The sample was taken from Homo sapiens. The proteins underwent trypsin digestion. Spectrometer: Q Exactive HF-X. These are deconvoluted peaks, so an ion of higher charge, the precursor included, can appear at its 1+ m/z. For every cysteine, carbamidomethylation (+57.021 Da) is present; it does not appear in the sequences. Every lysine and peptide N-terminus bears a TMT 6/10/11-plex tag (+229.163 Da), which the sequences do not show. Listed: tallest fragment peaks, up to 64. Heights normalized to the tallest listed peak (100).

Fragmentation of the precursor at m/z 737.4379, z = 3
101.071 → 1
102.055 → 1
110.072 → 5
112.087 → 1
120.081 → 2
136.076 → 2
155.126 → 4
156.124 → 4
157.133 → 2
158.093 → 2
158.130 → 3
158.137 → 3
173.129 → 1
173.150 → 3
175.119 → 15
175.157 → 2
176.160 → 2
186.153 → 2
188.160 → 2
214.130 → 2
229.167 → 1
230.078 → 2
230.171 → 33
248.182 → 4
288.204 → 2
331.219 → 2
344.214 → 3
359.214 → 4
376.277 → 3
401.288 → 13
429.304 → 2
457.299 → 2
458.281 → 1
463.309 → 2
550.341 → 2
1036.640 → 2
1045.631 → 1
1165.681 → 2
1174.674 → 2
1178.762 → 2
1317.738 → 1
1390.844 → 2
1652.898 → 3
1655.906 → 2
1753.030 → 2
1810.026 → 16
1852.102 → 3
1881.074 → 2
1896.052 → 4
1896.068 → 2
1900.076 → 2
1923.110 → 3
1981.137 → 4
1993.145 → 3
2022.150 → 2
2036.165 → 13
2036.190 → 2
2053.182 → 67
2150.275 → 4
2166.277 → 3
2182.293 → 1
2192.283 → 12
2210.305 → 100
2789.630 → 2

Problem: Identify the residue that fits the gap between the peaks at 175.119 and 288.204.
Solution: A gap of 113.085 fits leucine or isoleucine (L/I), residue mass 113.084.

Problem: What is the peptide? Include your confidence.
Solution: EVTKEEYKDILR
Match confidence: 99%

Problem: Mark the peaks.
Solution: y1 at 175.119, y2 at 288.204, y3 at 401.288, y6 at 1036.640, y7 at 1165.681, y10 at 1753.030, y11 at 1852.102, b1 at 359.214, b2 at 458.281, b5 at 1045.631, b6 at 1174.674, b9 at 1810.026, b10 at 1923.110, b11 at 2036.190, y1-NH3 at 158.093, a1 at 331.219, p at 2210.305, imm. E at 102.055, imm. R-NH3 at 112.087, imm. Y at 136.076, tag ion at 230.171

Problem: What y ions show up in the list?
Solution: y1, y2, y3, y6, y7, y10 and y11.

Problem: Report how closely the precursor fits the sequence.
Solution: Error in ppm: -0.4 (calculated m/z 737.4382).

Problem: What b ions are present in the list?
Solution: b1, b2, b5, b6, b9, b10 and b11.

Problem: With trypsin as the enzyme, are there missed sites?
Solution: 2 missed: after K4 and K8.